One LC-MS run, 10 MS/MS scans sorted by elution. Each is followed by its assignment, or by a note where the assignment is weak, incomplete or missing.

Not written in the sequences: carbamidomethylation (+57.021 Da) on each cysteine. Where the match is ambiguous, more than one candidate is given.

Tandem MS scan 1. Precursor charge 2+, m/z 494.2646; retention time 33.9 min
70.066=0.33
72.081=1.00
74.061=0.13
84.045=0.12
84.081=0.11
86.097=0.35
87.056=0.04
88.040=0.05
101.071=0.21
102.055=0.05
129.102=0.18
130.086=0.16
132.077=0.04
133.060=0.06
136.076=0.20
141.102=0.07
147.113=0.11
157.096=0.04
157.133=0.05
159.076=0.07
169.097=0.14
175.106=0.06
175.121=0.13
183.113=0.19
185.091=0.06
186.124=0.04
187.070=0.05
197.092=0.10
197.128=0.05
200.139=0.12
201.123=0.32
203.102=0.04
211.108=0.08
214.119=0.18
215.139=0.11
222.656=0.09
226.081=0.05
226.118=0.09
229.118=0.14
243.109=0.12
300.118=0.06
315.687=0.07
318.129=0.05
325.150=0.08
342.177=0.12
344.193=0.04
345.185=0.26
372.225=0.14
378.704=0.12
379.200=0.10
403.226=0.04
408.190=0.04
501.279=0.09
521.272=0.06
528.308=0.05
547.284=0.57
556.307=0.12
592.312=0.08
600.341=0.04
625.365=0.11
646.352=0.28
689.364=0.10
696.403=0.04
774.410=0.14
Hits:
1. VNQVGSS[Formyl]LR	55%
2. VNQVGS[Formyl]SLR	30%
Positional isomers that this scan does not fully resolve.
Labelled peaks (top candidate):
72.081 → imm(V)
84.045 → imm(Q-17)
86.097 → imm(L/I)
87.056 → imm(N)
101.071 → imm(Q)
175.121 → y1
186.124 → a2
197.092 → b2-17
214.119 → b2
325.150 → b3-17
342.177 → b3
378.704 → y7-18^2
403.226 → y3
547.284 → y5
646.352 → y6
774.410 → y7

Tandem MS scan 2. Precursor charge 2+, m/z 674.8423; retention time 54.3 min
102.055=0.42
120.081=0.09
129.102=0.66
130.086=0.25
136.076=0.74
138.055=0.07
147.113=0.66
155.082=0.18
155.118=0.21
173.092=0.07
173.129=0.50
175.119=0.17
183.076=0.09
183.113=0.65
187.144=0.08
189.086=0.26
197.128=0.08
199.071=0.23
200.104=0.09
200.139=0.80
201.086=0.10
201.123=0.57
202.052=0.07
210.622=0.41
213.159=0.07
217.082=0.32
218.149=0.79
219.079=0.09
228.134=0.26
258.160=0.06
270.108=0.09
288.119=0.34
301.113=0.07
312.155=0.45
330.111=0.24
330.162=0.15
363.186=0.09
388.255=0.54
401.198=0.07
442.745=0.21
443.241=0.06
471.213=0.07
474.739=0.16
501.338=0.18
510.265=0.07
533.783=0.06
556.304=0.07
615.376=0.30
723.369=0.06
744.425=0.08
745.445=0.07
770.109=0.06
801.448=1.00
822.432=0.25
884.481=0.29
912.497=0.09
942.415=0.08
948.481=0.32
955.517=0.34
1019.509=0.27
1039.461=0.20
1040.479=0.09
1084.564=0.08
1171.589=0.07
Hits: unknown

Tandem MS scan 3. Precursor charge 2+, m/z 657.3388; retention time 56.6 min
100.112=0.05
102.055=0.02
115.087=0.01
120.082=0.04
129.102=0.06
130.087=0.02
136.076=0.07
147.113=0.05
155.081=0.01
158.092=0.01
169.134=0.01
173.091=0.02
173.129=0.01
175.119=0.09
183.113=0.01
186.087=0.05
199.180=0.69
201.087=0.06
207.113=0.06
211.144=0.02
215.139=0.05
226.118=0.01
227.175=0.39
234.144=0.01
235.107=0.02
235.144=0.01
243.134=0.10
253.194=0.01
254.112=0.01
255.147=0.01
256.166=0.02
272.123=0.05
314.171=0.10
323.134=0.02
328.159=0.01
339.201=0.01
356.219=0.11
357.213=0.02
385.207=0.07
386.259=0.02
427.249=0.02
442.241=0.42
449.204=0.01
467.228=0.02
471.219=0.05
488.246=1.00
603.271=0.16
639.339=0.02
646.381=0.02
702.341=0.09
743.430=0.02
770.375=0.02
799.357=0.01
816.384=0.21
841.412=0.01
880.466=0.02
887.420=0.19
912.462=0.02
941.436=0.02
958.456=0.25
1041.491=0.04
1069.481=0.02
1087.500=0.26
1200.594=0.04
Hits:
1. ILEAANVDPS[Formyl]TR	50%
2. ILEAANVDPST[Formyl]R	40%
Positional isomers that this scan does not fully resolve.
Labelled peaks (top candidate):
102.055 → imm(E)
158.092 → y1-17
173.091 → int. EA-28
175.119 → y1
186.087 → int. AN
199.180 → a2
201.087 → int. EA
215.139 → int. LE-28
227.175 → b2
243.134 → int. LE
254.112 → int. EAA-18
272.123 → int. EAA
314.171 → int. LEA
356.219 → b3
385.207 → int. LEAA
471.219 → y4-17
488.246 → y4
603.271 → y5
702.341 → y6
799.357 → y7-17
816.384 → y7
887.420 → y8
941.436 → y9-17
958.456 → y9
1069.481 → y10-18
1087.500 → y10
1200.594 → y11

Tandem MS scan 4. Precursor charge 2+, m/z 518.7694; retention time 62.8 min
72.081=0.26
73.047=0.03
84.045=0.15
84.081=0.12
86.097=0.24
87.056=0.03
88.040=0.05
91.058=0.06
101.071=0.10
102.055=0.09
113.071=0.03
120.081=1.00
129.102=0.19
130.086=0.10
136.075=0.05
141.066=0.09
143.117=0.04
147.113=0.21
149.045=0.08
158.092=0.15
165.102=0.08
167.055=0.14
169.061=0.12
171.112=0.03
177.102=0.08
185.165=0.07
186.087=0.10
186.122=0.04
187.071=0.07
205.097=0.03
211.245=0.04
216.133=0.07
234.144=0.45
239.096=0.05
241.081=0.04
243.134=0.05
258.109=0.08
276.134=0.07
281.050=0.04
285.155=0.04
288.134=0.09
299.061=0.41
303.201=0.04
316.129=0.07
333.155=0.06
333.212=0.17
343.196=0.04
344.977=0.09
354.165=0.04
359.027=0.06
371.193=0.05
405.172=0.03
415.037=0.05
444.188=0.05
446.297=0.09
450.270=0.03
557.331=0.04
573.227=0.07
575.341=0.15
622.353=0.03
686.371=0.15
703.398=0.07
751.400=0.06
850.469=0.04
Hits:
1. EGFQELVSK	99%
Mods: none
Monoisotopic mass: 1035.5237 Da
Share of listed intensity explained: 67%
Bond coverage: 7 of 8
Labelled peaks:
72.081 → imm(V)
84.045 → imm(E-18)
84.081 → imm(K-17)
86.097 → imm(L/I)
101.071 → imm(Q)
102.055 → a1
120.081 → imm(F)
129.102 → y1-18
130.086 → y1-17
147.113 → y1
169.061 → b2-18
177.102 → int. GF-28
187.071 → b2
205.097 → int. GF
216.133 → y2-18
234.144 → y2
243.134 → int. EL
258.109 → int. QE
276.134 → int. FQ
316.129 → b3-18
333.155 → int. GFQ
333.212 → y3
343.196 → y6-18^2
371.193 → int. QEL
444.188 → b4-18
446.297 → y4
557.331 → y5-18
573.227 → b5-18
575.341 → y5
686.371 → y6-17
703.398 → y6
850.469 → y7

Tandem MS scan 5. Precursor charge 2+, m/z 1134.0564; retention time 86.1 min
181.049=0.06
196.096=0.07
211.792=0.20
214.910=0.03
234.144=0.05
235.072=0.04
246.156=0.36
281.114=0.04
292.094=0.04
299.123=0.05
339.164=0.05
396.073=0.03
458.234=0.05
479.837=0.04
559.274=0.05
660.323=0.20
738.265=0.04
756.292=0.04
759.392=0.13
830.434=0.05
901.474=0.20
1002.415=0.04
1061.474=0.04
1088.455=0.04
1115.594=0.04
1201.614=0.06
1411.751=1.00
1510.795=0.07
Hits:
1. VDSYGSM[Oxidation]VPISNVAAVTTPDAR as its M+1 isotope	90%
Mods: oxidation on M7
Monoisotopic mass: 2265.0947 Da
Share of listed intensity explained: 75%
Bond coverage: 10 of 21
Labelled peaks:
235.072 → int. SM[Oxidation]
246.156 → y2
292.094 → int. GSM[Oxidation]
458.234 → y4
559.274 → y5
660.323 → y6
738.265 → b7-18
756.292 → b7
759.392 → y7
830.434 → y8
901.474 → y9
1201.614 → y12
1411.751 → y14
1510.795 → y15

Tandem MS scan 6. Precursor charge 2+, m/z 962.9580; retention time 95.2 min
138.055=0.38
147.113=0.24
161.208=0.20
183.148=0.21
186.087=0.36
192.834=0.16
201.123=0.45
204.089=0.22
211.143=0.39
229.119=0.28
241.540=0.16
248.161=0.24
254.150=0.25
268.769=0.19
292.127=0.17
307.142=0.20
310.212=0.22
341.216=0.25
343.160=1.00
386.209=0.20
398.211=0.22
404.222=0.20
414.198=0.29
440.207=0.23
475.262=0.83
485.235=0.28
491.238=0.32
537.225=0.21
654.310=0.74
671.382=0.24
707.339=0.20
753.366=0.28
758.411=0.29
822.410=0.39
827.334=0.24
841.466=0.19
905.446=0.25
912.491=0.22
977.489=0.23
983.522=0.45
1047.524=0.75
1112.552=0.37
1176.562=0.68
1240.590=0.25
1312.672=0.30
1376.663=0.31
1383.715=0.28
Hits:
1. DLNAASLESAMSM[Oxidation]IAGTAR	95%
Mods: oxidation on M13
Monoisotopic mass: 1923.9030 Da
Share of listed intensity explained: 41%
Bond coverage: 8 of 18
Labelled peaks:
201.123 → a2
229.119 → b2
343.160 → b3
386.209 → y4-18
404.222 → y4
414.198 → b4
475.262 → y5
485.235 → b5
671.382 → y7-64
758.411 → y8-64
822.410 → y8
905.446 → y18^2
1047.524 → y11-64
1176.562 → y12-64

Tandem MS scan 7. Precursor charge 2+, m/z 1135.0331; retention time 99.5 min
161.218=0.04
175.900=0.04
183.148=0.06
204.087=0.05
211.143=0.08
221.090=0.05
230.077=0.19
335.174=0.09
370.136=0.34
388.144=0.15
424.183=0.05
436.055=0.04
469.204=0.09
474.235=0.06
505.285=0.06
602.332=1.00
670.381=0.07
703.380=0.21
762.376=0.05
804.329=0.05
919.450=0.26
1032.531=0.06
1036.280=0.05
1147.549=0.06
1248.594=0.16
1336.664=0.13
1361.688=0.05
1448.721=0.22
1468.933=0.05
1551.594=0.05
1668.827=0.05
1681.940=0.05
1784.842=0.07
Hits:
1. NDGTVNGYSITS[Formyl]ISETPGLGMK	80%
2. NDGTVNGYSIT[Formyl]SISETPGLGMK	10%
Positional isomers that this scan does not fully resolve.
Labelled peaks (top candidate):
221.090 → int. GY
230.077 → b2
335.174 → y3
370.136 → b4-18
388.144 → b4
469.204 → b5-18
505.285 → y5
602.332 → y6
703.380 → y7
804.329 → b8-17
919.450 → y9
1032.531 → y10
1147.549 → y11
1248.594 → y12
1361.688 → y13
1448.721 → y14
1668.827 → y16

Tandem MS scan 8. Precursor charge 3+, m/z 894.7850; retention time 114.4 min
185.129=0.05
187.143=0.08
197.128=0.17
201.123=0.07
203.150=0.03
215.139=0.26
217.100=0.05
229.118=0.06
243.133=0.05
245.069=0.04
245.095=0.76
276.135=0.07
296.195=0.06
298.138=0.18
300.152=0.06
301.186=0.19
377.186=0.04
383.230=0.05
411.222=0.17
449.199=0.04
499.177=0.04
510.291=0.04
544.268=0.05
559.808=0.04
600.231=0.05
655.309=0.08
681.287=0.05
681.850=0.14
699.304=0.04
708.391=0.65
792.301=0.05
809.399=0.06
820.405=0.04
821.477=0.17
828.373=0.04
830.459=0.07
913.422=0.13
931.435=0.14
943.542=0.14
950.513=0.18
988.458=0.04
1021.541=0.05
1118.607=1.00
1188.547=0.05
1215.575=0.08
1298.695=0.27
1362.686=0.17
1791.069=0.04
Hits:
1. LTVTGGN[Deamidated]GETFQLPM[Oxidation]PAELPTYSLK as its M+1 isotope	90%
Mods: deamidation on N7 and oxidation on M15
Monoisotopic mass: 2680.3306 Da
Share of listed intensity explained: 79%
Bond coverage: 8 of 24
Labelled peaks:
187.143 → a2
197.128 → b2-18
201.123 → int. TV
215.139 → b2
217.100 → int. PM[Oxidation]-28
243.133 → int. EL
245.095 → int. PM[Oxidation]
276.135 → int. FQ
296.195 → b3-18
298.138 → int. PAE
411.222 → int. PAEL
449.199 → int. PTYS
510.291 → y4
559.808 → y10^2
655.309 → int. PM[Oxidation]PAEL
681.850 → y12^2
708.391 → y6
821.477 → y7
913.422 → b10-18
931.435 → b10
950.513 → y8
1118.607 → y10
1188.547 → b12-18
1298.695 → y12-64
1362.686 → y12

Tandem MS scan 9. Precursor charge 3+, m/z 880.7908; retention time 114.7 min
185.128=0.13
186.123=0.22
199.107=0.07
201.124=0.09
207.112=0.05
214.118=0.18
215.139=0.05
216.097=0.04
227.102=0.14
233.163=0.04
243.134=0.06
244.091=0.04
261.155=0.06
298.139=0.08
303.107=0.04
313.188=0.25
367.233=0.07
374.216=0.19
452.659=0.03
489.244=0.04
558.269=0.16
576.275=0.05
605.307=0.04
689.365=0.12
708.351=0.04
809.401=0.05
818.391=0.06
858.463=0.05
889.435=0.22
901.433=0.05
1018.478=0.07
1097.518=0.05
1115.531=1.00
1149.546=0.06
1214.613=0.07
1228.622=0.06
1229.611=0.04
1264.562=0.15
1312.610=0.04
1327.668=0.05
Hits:
1. NVVVNLTGETADVVIPEAELSDAQR as its M+1 isotope	99%
Mods: none
Monoisotopic mass: 2638.3450 Da
Share of listed intensity explained: 75%
Bond coverage: 12 of 24
Labelled peaks:
186.123 → a2
199.107 → int. PE-28
201.124 → int. LS
214.118 → b2
215.139 → int. LT
227.102 → int. PE
243.134 → int. EL
298.139 → int. PEA
313.188 → b3
374.216 → y3
489.244 → y4
558.269 → y10^2
576.275 → y5
689.365 → y6
818.391 → y7
889.435 → y8
1018.478 → y9
1097.518 → y10-18
1115.531 → y10
1228.622 → y11
1327.668 → y12

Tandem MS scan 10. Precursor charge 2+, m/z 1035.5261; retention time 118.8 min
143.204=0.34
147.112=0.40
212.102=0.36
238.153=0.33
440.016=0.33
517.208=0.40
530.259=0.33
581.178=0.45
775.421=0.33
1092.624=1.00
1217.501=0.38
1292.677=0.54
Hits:
1. VGMNDFIEAGFISSNQLVK as its M+1 isotope	85%
Mods: none
Monoisotopic mass: 2068.0299 Da
Share of listed intensity explained: 52%
Bond coverage: 5 of 18
Labelled peaks:
147.112 → y1
517.208 → b5
775.421 → y7
1092.624 → y10
1292.677 → y12

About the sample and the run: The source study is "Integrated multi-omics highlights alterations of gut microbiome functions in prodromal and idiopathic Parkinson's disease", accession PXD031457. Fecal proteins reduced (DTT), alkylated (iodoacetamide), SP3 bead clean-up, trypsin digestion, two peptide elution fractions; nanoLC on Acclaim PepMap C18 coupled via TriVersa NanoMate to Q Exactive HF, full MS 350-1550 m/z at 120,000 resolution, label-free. Conditions of this sample: organism: human gut metagenome; material: feces; clinical group: idiopathic REM sleep behaviour disorder. Cleavage enzyme: trypsin. Instrument: Q Exactive HF.